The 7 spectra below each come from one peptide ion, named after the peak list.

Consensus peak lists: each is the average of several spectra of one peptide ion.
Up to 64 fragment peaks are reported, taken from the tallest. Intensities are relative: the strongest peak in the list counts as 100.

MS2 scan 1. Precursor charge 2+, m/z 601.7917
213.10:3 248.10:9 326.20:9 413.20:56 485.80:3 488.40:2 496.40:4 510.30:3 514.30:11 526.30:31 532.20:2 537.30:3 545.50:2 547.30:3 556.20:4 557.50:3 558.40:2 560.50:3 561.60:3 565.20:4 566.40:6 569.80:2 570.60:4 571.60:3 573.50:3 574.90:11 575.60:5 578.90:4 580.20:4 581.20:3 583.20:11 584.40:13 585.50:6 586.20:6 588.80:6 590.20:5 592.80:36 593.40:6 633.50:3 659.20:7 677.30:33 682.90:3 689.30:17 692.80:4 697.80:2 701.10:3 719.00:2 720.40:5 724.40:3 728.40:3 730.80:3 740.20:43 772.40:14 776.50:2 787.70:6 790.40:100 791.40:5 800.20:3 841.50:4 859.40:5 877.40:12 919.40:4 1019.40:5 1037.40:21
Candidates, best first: {"LVAETYLSC(cam)F": "99%"}
Monoisotopic mass: 1201.5689 Da
Matched intensity: 59%
Protein: Actin-related protein 2/3 complex subunit 4 (arc4, Q92352)
Location: 159-168
Assignments:
213.10 3 b2
248.10 9 n/a
326.20 9 y2
413.20 56 y3 or b4
485.80 3 n/a
488.40 2 n/a
496.40 4 b5-18
510.30 3 n/a
514.30 11 b5
526.30 31 y4
532.20 2 n/a
537.30 3 n/a
545.50 2 n/a
547.30 3 n/a
556.20 4 n/a
557.50 3 n/a
558.40 2 n/a
560.50 3 n/a
561.60 3 n/a
565.20 4 n/a
566.40 6 n/a
569.80 2 n/a
570.60 4 n/a
571.60 3 n/a
573.50 3 n/a
574.90 11 n/a
575.60 5 n/a
578.90 4 n/a
580.20 4 n/a
581.20 3 n/a
583.20 11 n/a
584.40 13 n/a
585.50 6 n/a
586.20 6 n/a
588.80 6 n/a
590.20 5 n/a
592.80 36 parent-18^2+
593.40 6 n/a
633.50 3 n/a
659.20 7 n/a
677.30 33 b6
682.90 3 n/a
689.30 17 y5
692.80 4 n/a
697.80 2 n/a
701.10 3 n/a
719.00 2 n/a
720.40 5 n/a
724.40 3 n/a
728.40 3 n/a
730.80 3 n/a
740.20 43 n/a
772.40 14 b7-18 or y6-18
776.50 2 n/a
787.70 6 n/a
790.40 100 y6 or b7
791.40 5 n/a
800.20 3 n/a
841.50 4 n/a
859.40 5 b8-18
877.40 12 b8
919.40 4 y7
1019.40 5 b9-18
1037.40 21 b9

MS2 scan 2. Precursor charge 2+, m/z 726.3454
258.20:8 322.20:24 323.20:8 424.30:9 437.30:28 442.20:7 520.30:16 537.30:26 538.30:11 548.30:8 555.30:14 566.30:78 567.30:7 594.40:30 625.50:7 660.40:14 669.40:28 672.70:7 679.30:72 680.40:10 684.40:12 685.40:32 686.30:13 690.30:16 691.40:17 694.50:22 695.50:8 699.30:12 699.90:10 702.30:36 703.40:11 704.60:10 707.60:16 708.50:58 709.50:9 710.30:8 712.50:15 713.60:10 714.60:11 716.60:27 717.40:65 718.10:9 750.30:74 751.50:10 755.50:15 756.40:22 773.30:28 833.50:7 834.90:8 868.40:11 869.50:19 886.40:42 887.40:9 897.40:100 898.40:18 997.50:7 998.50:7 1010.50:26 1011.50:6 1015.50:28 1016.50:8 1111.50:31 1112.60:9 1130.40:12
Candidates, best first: {"NPETLFALEDM(ox)R": "99%"}
Monoisotopic mass: 1450.6762 Da
Matched intensity: 66%
Protein: Myosin-1 (myo1, Q9Y7Z8)
Location: 708-719
Assignments:
258.20 8 n/a
322.20 24 y2
323.20 8 n/a
424.30 9 n/a
437.30 28 y3
442.20 7 b4
520.30 16 n/a
537.30 26 b5-18
538.30 11 n/a
548.30 8 y4-18
555.30 14 b5
566.30 78 y4
567.30 7 y4 isotope
594.40 30 n/a
625.50 7 n/a
660.40 14 n/a
669.40 28 y11^2+
672.70 7 n/a
679.30 72 y5
680.40 10 y5 isotope
684.40 12 b6-18
685.40 32 n/a
686.30 13 n/a
690.30 16 n/a
691.40 17 n/a
694.50 22 n/a
695.50 8 n/a
699.30 12 n/a
699.90 10 n/a
702.30 36 b6
703.40 11 b6 isotope
704.60 10 n/a
707.60 16 n/a
708.50 58 n/a
709.50 9 n/a
710.30 8 n/a
712.50 15 n/a
713.60 10 n/a
714.60 11 n/a
716.60 27 n/a
717.40 65 parent-18^2+
718.10 9 n/a
750.30 74 y6
751.50 10 n/a
755.50 15 n/a
756.40 22 b7-17
773.30 28 b7
833.50 7 n/a
834.90 8 n/a
868.40 11 b8-18
869.50 19 b8-17
886.40 42 b8
887.40 9 b8 isotope
897.40 100 y7
898.40 18 y7 isotope
997.50 7 b9-18
998.50 7 b9-17
1010.50 26 y8
1011.50 6 y8 isotope
1015.50 28 b9
1016.50 8 b9 isotope
1111.50 31 y9
1112.60 9 y9 isotope
1130.40 12 b10

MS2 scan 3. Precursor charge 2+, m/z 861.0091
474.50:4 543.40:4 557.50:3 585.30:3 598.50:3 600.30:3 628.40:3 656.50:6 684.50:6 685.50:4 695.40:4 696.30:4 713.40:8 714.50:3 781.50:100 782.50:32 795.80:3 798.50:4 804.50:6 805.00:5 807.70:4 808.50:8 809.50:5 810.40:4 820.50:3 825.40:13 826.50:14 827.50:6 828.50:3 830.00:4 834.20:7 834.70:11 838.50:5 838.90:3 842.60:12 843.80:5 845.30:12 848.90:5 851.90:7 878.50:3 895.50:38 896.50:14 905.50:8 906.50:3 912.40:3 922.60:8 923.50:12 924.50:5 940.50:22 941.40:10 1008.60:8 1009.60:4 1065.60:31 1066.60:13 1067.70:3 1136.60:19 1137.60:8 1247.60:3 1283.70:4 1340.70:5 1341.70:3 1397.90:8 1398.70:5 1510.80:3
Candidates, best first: {"LPIGGFAGLNPPLTVVR": "99%"}
Monoisotopic mass: 1720.0036 Da
Matched intensity: 73%
Protein: Probable ubiquitin fusion degradation protein C12B10.01c (SPAC12B10.01c, Q10435)
Location: 1579-1595
Assignments:
474.50 4 n/a
543.40 4 n/a
557.50 3 n/a
585.30 3 b6
598.50 3 n/a
600.30 3 n/a
628.40 3 a7
656.50 6 b7
684.50 6 y6
685.50 4 n/a
695.40 4 b8-18
696.30 4 n/a
713.40 8 b8
714.50 3 b8 isotope
781.50 100 y7
782.50 32 y7 isotope
795.80 3 n/a
798.50 4 a9
804.50 6 y16^2+
805.00 5 n/a
807.70 4 n/a
808.50 8 b9-18
809.50 5 b9-18 isotope
810.40 4 n/a
820.50 3 n/a
825.40 13 n/a
826.50 14 b9
827.50 6 b9 isotope
828.50 3 n/a
830.00 4 n/a
834.20 7 n/a
834.70 11 n/a
838.50 5 n/a
838.90 3 n/a
842.60 12 n/a
843.80 5 n/a
845.30 12 n/a
848.90 5 n/a
851.90 7 n/a
878.50 3 y8-17
895.50 38 y8
896.50 14 y8 isotope
905.50 8 n/a
906.50 3 n/a
912.40 3 n/a
922.60 8 b10-18
923.50 12 b10-17
924.50 5 b10-17 isotope
940.50 22 b10
941.40 10 b10 isotope
1008.60 8 y9
1009.60 4 n/a
1065.60 31 y10
1066.60 13 y10 isotope
1067.70 3 n/a
1136.60 19 y11
1137.60 8 y11 isotope
1247.60 3 b13
1283.70 4 y12
1340.70 5 y13
1341.70 3 y13 isotope
1397.90 8 y14
1398.70 5 n/a
1510.80 3 y15

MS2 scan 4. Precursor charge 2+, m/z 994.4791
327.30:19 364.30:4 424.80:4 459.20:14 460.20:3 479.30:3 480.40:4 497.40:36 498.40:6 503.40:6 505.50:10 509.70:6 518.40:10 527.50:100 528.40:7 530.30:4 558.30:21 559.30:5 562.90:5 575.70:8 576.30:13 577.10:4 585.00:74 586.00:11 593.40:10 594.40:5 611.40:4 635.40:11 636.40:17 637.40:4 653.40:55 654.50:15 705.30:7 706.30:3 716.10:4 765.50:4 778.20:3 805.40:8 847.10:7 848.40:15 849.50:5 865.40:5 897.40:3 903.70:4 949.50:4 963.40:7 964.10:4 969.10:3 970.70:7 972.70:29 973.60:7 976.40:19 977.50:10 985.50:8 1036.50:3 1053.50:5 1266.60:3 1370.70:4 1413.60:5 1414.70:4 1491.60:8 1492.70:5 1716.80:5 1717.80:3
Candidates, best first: {"Q(pyro)AIYVFDDSTPDRPQPR": "99%"}
Monoisotopic mass: 1986.9436 Da
Matched intensity: 68%
Protein: Aspartate-semialdehyde dehydrogenase (hom2, P78780)
Location: 287-303
Assignments:
327.30 19 n/a
364.30 4 n/a
424.80 4 n/a
459.20 14 b4
460.20 3 b4 isotope
479.30 3 y4-18
480.40 4 n/a
497.40 36 y4
498.40 6 y4 isotope
503.40 6 n/a
505.50 10 n/a
509.70 6 n/a
518.40 10 y9-18^2+
527.50 100 y9^2+
528.40 7 n/a
530.30 4 a5
558.30 21 b5
559.30 5 b5 isotope
562.90 5 n/a
575.70 8 n/a
576.30 13 n/a
577.10 4 n/a
585.00 74 y10^2+
586.00 11 n/a
593.40 10 n/a
594.40 5 n/a
611.40 4 n/a
635.40 11 y5-18
636.40 17 y5-17
637.40 4 y5-17 isotope
653.40 55 y5
654.50 15 y5 isotope
705.30 7 b6
706.30 3 b6 isotope
716.10 4 n/a
765.50 4 y13^2+
778.20 3 n/a
805.40 8 n/a
847.10 7 y14^2+
848.40 15 y7-17
849.50 5 y7-17 isotope
865.40 5 y7
897.40 3 n/a
903.70 4 y15^2+
949.50 4 y8-17
963.40 7 n/a
964.10 4 n/a
969.10 3 n/a
970.70 7 n/a
972.70 29 n/a
973.60 7 n/a
976.40 19 n/a
977.50 10 n/a
985.50 8 parent-18^2+
1036.50 3 y9-17
1053.50 5 y9
1266.60 3 y11-17
1370.70 4 n/a
1413.60 5 y12-17
1414.70 4 y12-17 isotope
1491.60 8 b13
1492.70 5 b13 isotope
1716.80 5 b15
1717.80 3 b15 isotope

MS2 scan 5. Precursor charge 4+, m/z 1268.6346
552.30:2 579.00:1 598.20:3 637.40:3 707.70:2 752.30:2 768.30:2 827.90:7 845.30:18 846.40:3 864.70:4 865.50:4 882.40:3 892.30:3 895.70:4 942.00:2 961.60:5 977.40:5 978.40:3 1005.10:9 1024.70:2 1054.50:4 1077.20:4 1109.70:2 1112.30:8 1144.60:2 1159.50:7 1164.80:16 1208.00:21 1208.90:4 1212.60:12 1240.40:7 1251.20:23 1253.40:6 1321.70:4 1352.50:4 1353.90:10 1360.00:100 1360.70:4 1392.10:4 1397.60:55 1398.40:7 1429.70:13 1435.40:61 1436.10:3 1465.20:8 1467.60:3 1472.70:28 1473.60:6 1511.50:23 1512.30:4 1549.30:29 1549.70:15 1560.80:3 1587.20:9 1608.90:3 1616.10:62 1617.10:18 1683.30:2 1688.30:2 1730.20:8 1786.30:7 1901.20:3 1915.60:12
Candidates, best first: {"LLSLNDLLINVIEEC(cam)SNSDLIHSGTNVVSSQPNVVESHVPPSSNDTK": "99%"}
Monoisotopic mass: 5070.5092 Da
Matched intensity: 69%
Protein: Probable ADP-ribosylation factor-binding protein C1F3.05 (SPAC1F3.05, Q10410)
Location: 282-328
Assignments:
552.30 2 n/a
579.00 1 n/a
598.20 3 n/a
637.40 3 n/a
707.70 2 n/a
752.30 2 n/a
768.30 2 n/a
827.90 7 n/a
845.30 18 y8
846.40 3 y8 isotope
864.70 4 n/a
865.50 4 b8-17
882.40 3 b8
892.30 3 n/a
895.70 4 n/a
942.00 2 n/a
961.60 5 y18^2+
977.40 5 n/a
978.40 3 n/a
1005.10 9 y19^2+
1024.70 2 n/a
1054.50 4 y20^2+
1077.20 4 n/a
1109.70 2 b10
1112.30 8 n/a
1144.60 2 n/a
1159.50 7 n/a
1164.80 16 n/a
1208.00 21 y34^3+
1208.90 4 n/a
1212.60 12 n/a
1240.40 7 y24^2+
1251.20 23 y35^3+
1253.40 6 n/a
1321.70 4 n/a
1352.50 4 y26^2+
1353.90 10 y38-18^3+
1360.00 100 y38^3+
1360.70 4 n/a
1392.10 4 n/a
1397.60 55 y39^3+
1398.40 7 n/a
1429.70 13 n/a
1435.40 61 y40^3+
1436.10 3 n/a
1465.20 8 y28^2+
1467.60 3 n/a
1472.70 28 y41^3+
1473.60 6 n/a
1511.50 23 y42^3+
1512.30 4 n/a
1549.30 29 y43^3+
1549.70 15 n/a
1560.80 3 n/a
1587.20 9 y44^3+
1608.90 3 n/a
1616.10 62 y45^3+
1617.10 18 n/a
1683.30 2 n/a
1688.30 2 n/a
1730.20 8 n/a
1786.30 7 n/a
1901.20 3 n/a
1915.60 12 n/a

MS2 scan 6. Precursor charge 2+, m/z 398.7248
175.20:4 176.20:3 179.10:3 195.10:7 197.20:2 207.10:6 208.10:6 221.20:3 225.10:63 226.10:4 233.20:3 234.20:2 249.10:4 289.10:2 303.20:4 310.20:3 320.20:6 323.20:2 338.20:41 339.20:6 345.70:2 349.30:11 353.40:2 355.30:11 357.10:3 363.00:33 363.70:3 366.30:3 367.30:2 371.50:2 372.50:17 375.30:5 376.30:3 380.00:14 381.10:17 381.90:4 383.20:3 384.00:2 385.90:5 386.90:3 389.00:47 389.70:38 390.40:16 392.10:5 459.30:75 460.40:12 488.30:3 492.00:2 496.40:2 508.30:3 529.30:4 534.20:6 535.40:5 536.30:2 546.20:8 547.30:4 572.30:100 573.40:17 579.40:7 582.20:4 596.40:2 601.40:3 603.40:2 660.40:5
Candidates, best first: {"SHIGLNR": "95%"}
Monoisotopic mass: 795.4351 Da
Matched intensity: 55%
Protein: 3-hydroxy-3-methylglutaryl-coenzyme A reductase (hmg1, Q10283)
Location: 1017-1023
Assignments:
175.20 4 y1
176.20 3 n/a
179.10 3 n/a
195.10 7 n/a
197.20 2 a2
207.10 6 b2-18
208.10 6 n/a
221.20 3 n/a
225.10 63 b2
226.10 4 n/a
233.20 3 n/a
234.20 2 n/a
249.10 4 n/a
289.10 2 y2
303.20 4 n/a
310.20 3 a3
320.20 6 b3-18
323.20 2 n/a
338.20 41 b3
339.20 6 n/a
345.70 2 n/a
349.30 11 n/a
353.40 2 n/a
355.30 11 y6^2+
357.10 3 n/a
363.00 33 n/a
363.70 3 n/a
366.30 3 n/a
367.30 2 n/a
371.50 2 n/a
372.50 17 n/a
375.30 5 n/a
376.30 3 n/a
380.00 14 n/a
381.10 17 n/a
381.90 4 n/a
383.20 3 n/a
384.00 2 n/a
385.90 5 n/a
386.90 3 n/a
389.00 47 n/a
389.70 38 parent-18^2+
390.40 16 n/a
392.10 5 n/a
459.30 75 y4
460.40 12 y4 isotope
488.30 3 n/a
492.00 2 n/a
496.40 2 n/a
508.30 3 b5
529.30 4 n/a
534.20 6 n/a
535.40 5 n/a
536.30 2 n/a
546.20 8 n/a
547.30 4 n/a
572.30 100 y5
573.40 17 y5 isotope
579.40 7 n/a
582.20 4 n/a
596.40 2 n/a
601.40 3 n/a
603.40 2 n/a
660.40 5 n/a

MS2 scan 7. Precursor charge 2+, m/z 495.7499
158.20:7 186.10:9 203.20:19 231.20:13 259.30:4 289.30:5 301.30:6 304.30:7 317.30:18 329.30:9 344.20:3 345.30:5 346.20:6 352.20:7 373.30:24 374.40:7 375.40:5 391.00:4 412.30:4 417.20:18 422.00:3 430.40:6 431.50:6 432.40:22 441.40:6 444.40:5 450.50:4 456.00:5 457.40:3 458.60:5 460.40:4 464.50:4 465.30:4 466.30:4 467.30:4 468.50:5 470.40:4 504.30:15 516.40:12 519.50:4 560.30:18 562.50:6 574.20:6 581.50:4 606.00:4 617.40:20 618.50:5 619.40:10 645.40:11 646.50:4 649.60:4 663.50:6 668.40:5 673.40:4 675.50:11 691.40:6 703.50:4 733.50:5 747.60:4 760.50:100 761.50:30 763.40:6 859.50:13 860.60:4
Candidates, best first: {"MVDEVLER": "99%"}
Monoisotopic mass: 989.4852 Da
Matched intensity: 41%
Protein: CTP synthase (ura7, O42644)
Location: 476-483
Assignments:
158.20 7 y1-17
186.10 9 n/a
203.20 19 a2
231.20 13 b2
259.30 4 n/a
289.30 5 n/a
301.30 6 n/a
304.30 7 y2
317.30 18 n/a
329.30 9 n/a
344.20 3 n/a
345.30 5 n/a
346.20 6 b3
352.20 7 n/a
373.30 24 n/a
374.40 7 n/a
375.40 5 n/a
391.00 4 n/a
412.30 4 n/a
417.20 18 y3
422.00 3 n/a
430.40 6 n/a
431.50 6 n/a
432.40 22 n/a
441.40 6 n/a
444.40 5 n/a
450.50 4 n/a
456.00 5 n/a
457.40 3 n/a
458.60 5 n/a
460.40 4 n/a
464.50 4 n/a
465.30 4 n/a
466.30 4 n/a
467.30 4 n/a
468.50 5 n/a
470.40 4 n/a
504.30 15 n/a
516.40 12 y4
519.50 4 n/a
560.30 18 n/a
562.50 6 n/a
574.20 6 n/a
581.50 4 n/a
606.00 4 n/a
617.40 20 n/a
618.50 5 n/a
619.40 10 n/a
645.40 11 y5
646.50 4 y5 isotope
649.60 4 n/a
663.50 6 n/a
668.40 5 n/a
673.40 4 n/a
675.50 11 n/a
691.40 6 n/a
703.50 4 n/a
733.50 5 n/a
747.60 4 n/a
760.50 100 y6
761.50 30 y6 isotope
763.40 6 n/a
859.50 13 y7
860.60 4 y7 isotope

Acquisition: Species sampled: Schizosaccharomyces pombe. Fragmentation was done with CID. Low-resolution MS/MS; allow 0.5 m/z on fragment masses.